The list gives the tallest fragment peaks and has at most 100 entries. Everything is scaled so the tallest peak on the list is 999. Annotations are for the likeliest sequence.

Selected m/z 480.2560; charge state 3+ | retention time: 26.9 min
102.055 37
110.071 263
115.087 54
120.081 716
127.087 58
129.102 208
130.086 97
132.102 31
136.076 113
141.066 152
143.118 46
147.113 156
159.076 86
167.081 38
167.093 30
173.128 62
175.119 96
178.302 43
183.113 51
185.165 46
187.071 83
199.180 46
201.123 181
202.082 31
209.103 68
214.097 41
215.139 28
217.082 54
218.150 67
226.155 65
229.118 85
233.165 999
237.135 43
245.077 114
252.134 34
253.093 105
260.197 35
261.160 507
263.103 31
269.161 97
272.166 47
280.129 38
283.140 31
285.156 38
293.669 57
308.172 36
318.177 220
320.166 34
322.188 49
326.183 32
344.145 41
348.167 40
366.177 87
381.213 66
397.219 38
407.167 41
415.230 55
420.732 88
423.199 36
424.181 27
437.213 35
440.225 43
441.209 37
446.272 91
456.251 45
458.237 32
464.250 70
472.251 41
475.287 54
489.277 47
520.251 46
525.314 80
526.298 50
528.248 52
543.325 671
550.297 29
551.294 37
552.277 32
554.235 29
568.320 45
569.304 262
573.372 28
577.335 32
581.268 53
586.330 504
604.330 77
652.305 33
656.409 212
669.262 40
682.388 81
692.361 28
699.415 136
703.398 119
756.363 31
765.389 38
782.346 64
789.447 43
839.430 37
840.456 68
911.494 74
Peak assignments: y1+ = 147.113 | y2+ = 260.197 | y4+ = 475.287 | y5+ = 604.330 | y6+ = 703.398 | y7+ = 840.456 | y7++ = 420.732 | y8+ = 911.494 | y8++ = 456.251 | b2+ = 187.071 | y1-H2O+ = 129.102 | y1-NH3+ = 130.086 | a2+ = 159.076 | imm(E) = 102.055 | imm(H) = 110.071
Candidate: ADEVIAHVESQIK
Confidence in the match: 99%
Molecular formula: C62H103N17O22
Precursor mass error: -0.1 ppm
Bond coverage: 8 of 12
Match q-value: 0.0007
Protein match: transketolase (O3P69_006009, A0AAW0U555)
Location: 278-290
Organism: Scylla paramamosain
Observed mass: 1437.746 Da
Order not shown by the fragments: A1-D2, E3-I5, S10-Q11

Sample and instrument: Sampled organism(s): Scylla paramamosain. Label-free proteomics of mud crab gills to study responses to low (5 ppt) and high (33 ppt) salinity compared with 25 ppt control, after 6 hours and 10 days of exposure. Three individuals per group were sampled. The proteins had been digested by trypsin. The mass spectrometer used was Orbitrap Fusion Lumos, with HCD as the fragmentation method.